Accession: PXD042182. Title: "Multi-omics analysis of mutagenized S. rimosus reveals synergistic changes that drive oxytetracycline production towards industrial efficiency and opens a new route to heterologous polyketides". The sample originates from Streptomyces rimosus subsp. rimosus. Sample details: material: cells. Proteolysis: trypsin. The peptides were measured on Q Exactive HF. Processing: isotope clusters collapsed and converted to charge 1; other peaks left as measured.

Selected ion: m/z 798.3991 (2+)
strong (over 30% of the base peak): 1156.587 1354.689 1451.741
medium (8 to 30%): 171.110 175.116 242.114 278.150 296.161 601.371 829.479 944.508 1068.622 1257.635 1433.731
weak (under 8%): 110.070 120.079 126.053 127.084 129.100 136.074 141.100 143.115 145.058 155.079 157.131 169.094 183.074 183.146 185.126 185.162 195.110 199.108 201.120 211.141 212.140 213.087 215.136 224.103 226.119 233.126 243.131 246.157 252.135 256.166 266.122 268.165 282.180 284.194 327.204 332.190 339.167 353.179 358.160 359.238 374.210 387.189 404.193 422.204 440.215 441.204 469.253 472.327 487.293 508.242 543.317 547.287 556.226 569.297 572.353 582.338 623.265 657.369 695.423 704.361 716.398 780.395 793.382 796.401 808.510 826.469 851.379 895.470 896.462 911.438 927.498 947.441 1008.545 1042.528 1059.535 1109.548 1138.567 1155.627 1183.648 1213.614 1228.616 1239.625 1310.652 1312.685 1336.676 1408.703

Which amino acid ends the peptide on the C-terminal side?
R, arginine.

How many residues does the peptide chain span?
It has 15 residues.

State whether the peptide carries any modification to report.
Nope.

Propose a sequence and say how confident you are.
SGPPTPDDLDELIAR, probability 99%

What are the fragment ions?
internal PT	199.11
internal PD	213.09
b3-18	224.10
b3	242.11
y2	246.16
internal GPP	252.14
internal PPT-18	278.15
internal PPT	296.16
b4	339.17
internal LDE	358.16
y3	359.24
b5-18	422.20
b5	440.22
y4	472.33
internal PPTPD	508.24
internal PDDLD	556.23
y5	601.37
internal PPTPDD	623.27
y6	716.40
y7	829.48
y8	944.51
y9	1059.54
y10-18	1138.57
y10	1156.59
y11-18	1239.63
y11	1257.64
y12-18	1336.68
y12	1354.69
y13-18	1433.73
y13	1451.74

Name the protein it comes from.
Major membrane protein I (mmpI3, A0ABY3YTV6), residues 327 to 341.

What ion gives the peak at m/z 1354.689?
Peak at m/z 1354.689, assigned y12: the last 12 residues (PTPDDLDELIAR), charge 1+.

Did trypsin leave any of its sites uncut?
It has none.

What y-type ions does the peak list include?
y2, y3, y4, y5, y6, y7, y8, y9, y10, y11, y12 and y13.